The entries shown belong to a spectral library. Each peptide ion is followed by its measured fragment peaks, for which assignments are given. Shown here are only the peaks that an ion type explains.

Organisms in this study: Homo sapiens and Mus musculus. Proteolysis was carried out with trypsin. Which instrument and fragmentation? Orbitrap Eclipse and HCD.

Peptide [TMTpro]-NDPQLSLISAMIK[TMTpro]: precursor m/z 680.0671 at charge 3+
534.284 | 100% [b2]; 451.320 | 59% [y1];
759.395 | 58% [b4]; 564.404 | 35% [y2];
941.500 | 33% [b6-H2O]; 695.445 | 17% [y3];
853.513 | 16% [y5]; 226.119 | 13% [internal PQ];
959.511 | 12% [b6]; 631.337 | 10% [b3];
872.479 | 10% [b5]; 419.258 | 8% [b1];
766.481 | 8% [y4]; 305.215 | 7% [tag ion];
201.123 | 7% [internal LS]; 1072.595 | 6% [b7];
183.113 | 5% [internal LS-H2O]; 731.401 | 5% [a4];
1054.584 | 5% [b7-H2O]; 173.128 | 4% [internal LS-CO];
966.597 | 3% [y6]; 844.484 | 3% [a5]
Confidence in the match: very high